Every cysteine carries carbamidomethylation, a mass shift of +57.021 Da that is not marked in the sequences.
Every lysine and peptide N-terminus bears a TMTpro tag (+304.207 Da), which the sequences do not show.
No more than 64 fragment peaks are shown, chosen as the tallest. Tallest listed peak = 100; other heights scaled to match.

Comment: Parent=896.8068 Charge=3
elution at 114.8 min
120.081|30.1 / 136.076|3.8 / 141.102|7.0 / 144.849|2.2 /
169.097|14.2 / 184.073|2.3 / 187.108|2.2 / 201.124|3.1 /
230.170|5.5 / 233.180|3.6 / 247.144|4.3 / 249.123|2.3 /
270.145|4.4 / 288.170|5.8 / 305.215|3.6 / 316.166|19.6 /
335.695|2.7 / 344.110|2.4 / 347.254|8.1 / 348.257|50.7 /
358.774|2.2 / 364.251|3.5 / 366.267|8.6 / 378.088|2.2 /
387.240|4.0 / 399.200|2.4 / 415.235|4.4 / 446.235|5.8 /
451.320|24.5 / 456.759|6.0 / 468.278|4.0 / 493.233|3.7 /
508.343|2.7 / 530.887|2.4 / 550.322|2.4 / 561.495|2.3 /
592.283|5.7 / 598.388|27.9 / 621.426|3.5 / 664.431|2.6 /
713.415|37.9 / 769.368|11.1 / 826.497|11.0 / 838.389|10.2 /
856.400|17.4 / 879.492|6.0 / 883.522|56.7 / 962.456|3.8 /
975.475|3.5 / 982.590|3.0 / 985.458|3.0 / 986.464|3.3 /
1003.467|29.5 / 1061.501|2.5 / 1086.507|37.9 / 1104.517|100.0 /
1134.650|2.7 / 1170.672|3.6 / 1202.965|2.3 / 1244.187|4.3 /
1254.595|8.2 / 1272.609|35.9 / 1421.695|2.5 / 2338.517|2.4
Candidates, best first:
1) YADDSFTPAFVSTVGIDFK: very strong
Mods: only the fixed ones; Explained intensity: 76%; Bonds covered: 13 of 18; Measured neutral mass: 2687.399 Da; Order taken from the database: A2-D4, P8-A9, F10-V11, S12-T13
Identified fragments: 120.081 immonium F; 136.076 immonium Y; 141.102 internal-PA-CO; 169.097 internal-PA; 187.108 internal-VS; 201.124 internal-TV; 247.144 internal-FV; 249.123 internal-FT; 270.145 internal-TPA; 305.215 cleaved tag; 316.166 internal-PAF; 415.235 internal-PAFV; 451.320 y1; 468.278 b1; 598.388 y2; 713.415 y3; 769.368 b4; 826.497 y4; 838.389 b5-H2O; 856.400 b5; 883.522 y5; 975.475 a6; 982.590 y6; 985.458 b6-H2O; 986.464 b6-H2O isotope; 1003.467 b6; 1086.507 b7-H2O; 1104.517 b7; 1170.672 y8; 1254.595 b9-H2O; 1272.609 b9

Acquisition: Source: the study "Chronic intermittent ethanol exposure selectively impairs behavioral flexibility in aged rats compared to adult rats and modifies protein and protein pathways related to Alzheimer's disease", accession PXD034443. The specimen is from Rattus norvegicus. Proteins were subjected to digestion with trypsin. Run on Q Exactive HF.